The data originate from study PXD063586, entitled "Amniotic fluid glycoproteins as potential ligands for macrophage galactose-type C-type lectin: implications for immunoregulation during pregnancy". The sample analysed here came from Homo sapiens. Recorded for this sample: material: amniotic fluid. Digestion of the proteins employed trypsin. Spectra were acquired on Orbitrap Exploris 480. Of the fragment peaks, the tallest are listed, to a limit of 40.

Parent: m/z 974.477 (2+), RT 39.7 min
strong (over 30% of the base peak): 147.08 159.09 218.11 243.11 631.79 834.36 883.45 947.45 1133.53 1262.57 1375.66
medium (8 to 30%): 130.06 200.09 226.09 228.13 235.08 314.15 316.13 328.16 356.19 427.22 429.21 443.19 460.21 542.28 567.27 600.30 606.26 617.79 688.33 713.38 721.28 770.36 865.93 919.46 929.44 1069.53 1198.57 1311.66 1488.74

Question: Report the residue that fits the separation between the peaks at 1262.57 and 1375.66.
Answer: Gap 113.09: leucine or isoleucine (L/I), residue mass 113.08.

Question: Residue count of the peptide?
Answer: Peptide length = 17 residues.

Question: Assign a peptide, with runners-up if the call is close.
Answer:
#1 SM(+15.99)GGKEDLIWELLNQAQ (0.99)

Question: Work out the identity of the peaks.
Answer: 147.08 [y1], 159.09 [immonium W], 218.11 [y2], 235.08 [b2], 314.15 [NQA internal], 316.13 [WE internal], 328.16 [y3-H2O], 356.19 [LNQ internal], 429.21 [IWE internal], 443.19 [y4-NH3], 460.21 [y4], 567.27 [b10++], 631.79 [b11++], 688.33 [b12++], 721.28 [b7], 834.36 [b8], 865.93 [b15++], 883.45 [b9-CH4SO], 919.46 [a9], 929.44 [b9-H2O], 947.45 [b9], 1069.53 [b10-CH4SO], 1133.53 [b10], 1198.57 [b11-CH4SO], 1262.57 [b11], 1311.66 [b12-CH4SO], 1375.66 [b12], 1488.74 [b13]

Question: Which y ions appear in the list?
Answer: y1, y2 and y4.

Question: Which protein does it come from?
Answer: Serotransferrin (TF, P02787), residues 274 to 290.